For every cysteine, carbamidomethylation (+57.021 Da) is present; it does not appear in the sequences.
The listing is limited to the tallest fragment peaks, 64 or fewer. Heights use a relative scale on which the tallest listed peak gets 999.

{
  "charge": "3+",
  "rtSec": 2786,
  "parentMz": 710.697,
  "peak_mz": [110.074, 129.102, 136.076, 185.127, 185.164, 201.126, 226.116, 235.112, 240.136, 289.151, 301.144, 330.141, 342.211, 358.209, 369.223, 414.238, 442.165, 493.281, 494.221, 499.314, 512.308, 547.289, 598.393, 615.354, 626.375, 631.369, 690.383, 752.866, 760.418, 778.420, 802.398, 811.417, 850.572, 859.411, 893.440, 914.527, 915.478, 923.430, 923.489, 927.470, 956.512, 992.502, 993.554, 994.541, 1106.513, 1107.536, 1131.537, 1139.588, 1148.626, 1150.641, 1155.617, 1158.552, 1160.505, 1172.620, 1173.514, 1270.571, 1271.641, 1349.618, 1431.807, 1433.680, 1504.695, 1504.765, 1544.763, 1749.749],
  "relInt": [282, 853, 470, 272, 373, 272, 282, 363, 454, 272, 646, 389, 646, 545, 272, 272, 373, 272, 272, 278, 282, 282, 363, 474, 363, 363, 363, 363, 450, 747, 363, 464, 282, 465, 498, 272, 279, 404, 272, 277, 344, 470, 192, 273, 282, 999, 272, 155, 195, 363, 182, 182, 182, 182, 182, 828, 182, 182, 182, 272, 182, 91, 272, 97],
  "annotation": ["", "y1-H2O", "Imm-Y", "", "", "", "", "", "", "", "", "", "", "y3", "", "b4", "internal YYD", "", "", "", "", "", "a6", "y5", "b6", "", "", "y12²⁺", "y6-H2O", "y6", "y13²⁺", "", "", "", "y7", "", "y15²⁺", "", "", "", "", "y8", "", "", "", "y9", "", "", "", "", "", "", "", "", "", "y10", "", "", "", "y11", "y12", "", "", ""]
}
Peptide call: GKDLLVAYYDVDYEKNPK
Estimated probability: 99%
Molecular formula: C98H148N22O31
Monoisotopic mass: 2129.0681 Da
Explained intensity: 41%
Cleavages seen: 12 of 17
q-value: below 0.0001
Observed mass: 2129.069 Da
Stretches of unproven order: G1-D3, E14-K15, N16-K18

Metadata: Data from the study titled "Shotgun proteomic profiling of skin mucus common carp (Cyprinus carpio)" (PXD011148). Sample origin: Cyprinus carpio. Sample conditions: material: skin mucus; treatment: Ichthyophthirius multifiliis exposure by cohabitation; time: 9 days post-exposure; group: exposed 9 days. Peptides were produced with trypsin as the protease. Instrument for these spectra: TripleTOF 5600.